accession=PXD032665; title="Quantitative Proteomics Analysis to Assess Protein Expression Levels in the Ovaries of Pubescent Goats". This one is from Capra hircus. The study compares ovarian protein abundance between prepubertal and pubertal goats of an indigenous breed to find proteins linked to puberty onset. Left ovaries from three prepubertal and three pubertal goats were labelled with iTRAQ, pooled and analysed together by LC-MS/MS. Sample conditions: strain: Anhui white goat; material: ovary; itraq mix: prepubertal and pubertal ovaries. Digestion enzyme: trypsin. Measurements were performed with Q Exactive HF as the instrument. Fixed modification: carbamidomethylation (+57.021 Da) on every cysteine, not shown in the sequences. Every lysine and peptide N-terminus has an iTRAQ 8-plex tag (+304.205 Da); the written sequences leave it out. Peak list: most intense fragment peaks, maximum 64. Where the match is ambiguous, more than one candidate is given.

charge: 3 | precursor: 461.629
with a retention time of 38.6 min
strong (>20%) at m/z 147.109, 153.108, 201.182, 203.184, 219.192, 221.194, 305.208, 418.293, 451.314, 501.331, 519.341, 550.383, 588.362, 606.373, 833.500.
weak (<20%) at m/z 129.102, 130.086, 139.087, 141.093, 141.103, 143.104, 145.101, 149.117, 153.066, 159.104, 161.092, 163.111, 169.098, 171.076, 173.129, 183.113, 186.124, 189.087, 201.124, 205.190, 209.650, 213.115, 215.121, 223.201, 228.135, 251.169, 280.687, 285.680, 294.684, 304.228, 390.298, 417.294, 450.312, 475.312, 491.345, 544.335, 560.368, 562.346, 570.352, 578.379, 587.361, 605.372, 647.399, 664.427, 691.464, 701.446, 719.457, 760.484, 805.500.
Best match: LTSLNVK
Est. probability: 99%
Formula: C48[13C]14H111N15[15N]2O17
Intensity explained: 57%
Cleavages seen: 6 of 6
Observed mass: 1381.865 Da
Residues whose order the peaks leave open: none
Peak labels: [(451.314, "y1"), (550.383, "y2"), (664.427, "y3"), (418.293, "b1"), (519.341, "b2"), (606.373, "b3"), (719.457, "b4"), (833.500, "b5"), (647.399, "y3-NH3"), (760.484, "y4-NH3"), (501.331, "b2-H2O"), (588.362, "b3-H2O"), (701.446, "b4-H2O"), (390.298, "a1"), (491.345, "a2"), (578.379, "a3"), (691.464, "a4"), (805.500, "a5"), (161.092, "internal TS-CO"), (171.076, "internal TS-H2O"), (173.129, "internal SL-CO"), (183.113, "internal SL-H2O"), (189.087, "internal TS"), (201.124, "internal SL"), (228.135, "internal LN"), (305.208, "tag ion")]